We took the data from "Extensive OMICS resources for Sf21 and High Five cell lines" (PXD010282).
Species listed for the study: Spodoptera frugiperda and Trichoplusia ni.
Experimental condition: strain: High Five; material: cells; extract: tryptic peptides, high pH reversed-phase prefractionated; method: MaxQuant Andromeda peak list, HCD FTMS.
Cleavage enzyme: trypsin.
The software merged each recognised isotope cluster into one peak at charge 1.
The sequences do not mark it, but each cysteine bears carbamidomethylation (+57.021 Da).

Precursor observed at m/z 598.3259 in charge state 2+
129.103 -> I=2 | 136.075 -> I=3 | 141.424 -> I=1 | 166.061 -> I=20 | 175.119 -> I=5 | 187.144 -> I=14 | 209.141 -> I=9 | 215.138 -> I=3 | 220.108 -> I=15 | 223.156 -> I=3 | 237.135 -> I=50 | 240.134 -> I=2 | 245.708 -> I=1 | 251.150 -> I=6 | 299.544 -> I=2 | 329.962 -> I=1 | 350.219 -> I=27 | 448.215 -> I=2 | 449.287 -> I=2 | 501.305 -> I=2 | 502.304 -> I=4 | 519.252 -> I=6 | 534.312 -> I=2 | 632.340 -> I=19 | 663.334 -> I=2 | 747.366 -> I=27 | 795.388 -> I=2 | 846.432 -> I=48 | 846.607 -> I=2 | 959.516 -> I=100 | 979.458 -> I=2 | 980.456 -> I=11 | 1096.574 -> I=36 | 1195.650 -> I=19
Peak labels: y1 (175.119); a2 (209.141); int(HL-CO) (223.156); b2 (237.135); int(HL) (251.150); b3 (350.219); y4 (448.215); b4 (449.287); y5 (519.252); y6 (632.340); y7 (747.366); y8 (846.432); y9 (959.516); y10 (1096.574); parent (1195.650)
Rank 1: VHLVDLAGSER (confidence 0.99)
Modifications: none; Monoisotopic mass: 1194.6357 Da; Error: +1.3 ppm; Explained intensity: 80%; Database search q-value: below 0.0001; Stretches of unproven order: G8-E10